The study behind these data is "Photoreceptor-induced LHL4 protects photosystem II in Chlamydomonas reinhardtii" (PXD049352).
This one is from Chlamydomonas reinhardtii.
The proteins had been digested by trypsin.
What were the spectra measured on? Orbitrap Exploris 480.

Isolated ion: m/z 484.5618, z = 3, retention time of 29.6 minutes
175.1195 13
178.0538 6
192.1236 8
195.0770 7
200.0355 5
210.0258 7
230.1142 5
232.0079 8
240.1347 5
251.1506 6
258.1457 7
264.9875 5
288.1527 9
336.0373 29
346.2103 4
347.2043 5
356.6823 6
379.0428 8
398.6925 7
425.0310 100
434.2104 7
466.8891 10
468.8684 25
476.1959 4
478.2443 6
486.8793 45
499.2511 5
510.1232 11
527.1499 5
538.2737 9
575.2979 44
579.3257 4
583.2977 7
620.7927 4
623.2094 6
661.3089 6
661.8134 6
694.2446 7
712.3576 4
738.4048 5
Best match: NPNEGDLHPMATR
How sure: 0.99
Calculated monoisotopic mass: 1450.6623 Da; Precursor mass error: +0.9 ppm; Backbone bonds with an ion: 7 of 12; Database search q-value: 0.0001; Protein: Glutathione S-transferase (CHLRE_01g044700v5, A0A2K3E7M3); Protein's organism: Chlamydomonas reinhardtii; Measured neutral mass: 1450.664 Da; Residues the ladder does not order: N1-P2, N3-E4, G5-L7, A11-T12
Matched peaks:
* 575.2979 = y5
* 175.1195 = y1
* 288.1527 = y5++
* 195.0770 = b2-NH3
* 478.2443 = y4
* 356.6823 = y6++
* 499.2511 = y9++
* 347.2043 = y3
* 712.3576 = y6
* 620.7927 = y11++